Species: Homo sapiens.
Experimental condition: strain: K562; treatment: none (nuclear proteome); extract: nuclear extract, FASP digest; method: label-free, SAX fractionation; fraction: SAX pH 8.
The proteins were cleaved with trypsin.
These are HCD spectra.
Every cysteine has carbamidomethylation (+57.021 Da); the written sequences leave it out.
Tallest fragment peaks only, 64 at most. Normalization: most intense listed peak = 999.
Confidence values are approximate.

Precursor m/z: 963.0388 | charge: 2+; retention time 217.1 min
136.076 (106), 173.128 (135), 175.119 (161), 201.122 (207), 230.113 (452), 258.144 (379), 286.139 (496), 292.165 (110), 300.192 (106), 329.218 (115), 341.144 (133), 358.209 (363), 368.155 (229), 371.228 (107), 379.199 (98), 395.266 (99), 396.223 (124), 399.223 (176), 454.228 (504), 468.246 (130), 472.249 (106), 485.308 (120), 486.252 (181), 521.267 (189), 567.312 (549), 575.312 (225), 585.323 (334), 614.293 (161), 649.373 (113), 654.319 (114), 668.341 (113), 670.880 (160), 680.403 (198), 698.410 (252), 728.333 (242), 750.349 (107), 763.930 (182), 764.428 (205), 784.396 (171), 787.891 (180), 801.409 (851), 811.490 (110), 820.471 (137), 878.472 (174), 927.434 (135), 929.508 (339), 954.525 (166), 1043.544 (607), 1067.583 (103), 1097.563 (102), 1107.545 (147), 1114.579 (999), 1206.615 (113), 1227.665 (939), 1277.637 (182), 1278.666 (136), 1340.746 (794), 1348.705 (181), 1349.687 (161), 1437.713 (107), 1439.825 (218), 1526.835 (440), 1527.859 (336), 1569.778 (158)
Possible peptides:
  GDIISVIIANKPEASLER (confidence 99%)
Intensity explained: 60% | Bond coverage: 11 of 17 | Species: Homo sapiens
Marked peaks: 173.128 -> internal-IS-CO; 175.119 -> y1; 201.122 -> internal-IS; 258.144 -> a3; 286.139 -> b3; 300.192 -> internal-ISV; 371.228 -> a4; 399.223 -> b4; 468.246 -> b5-H2O; 486.252 -> b5; 567.312 -> b6-H2O; 575.312 -> y5; 585.323 -> b6; 670.880 -> y12++; 680.403 -> b7-H2O; 698.410 -> b7; 763.930 -> y14++; 764.428 -> y14++ iso1; 801.409 -> y7; 811.490 -> b8; 820.471 -> y15++; 929.508 -> y8; 954.525 -> precursor-NH3++; 1043.544 -> y9; 1097.563 -> y10-NH3; 1114.579 -> y10; 1227.665 -> y11; 1340.746 -> y12; 1439.825 -> y13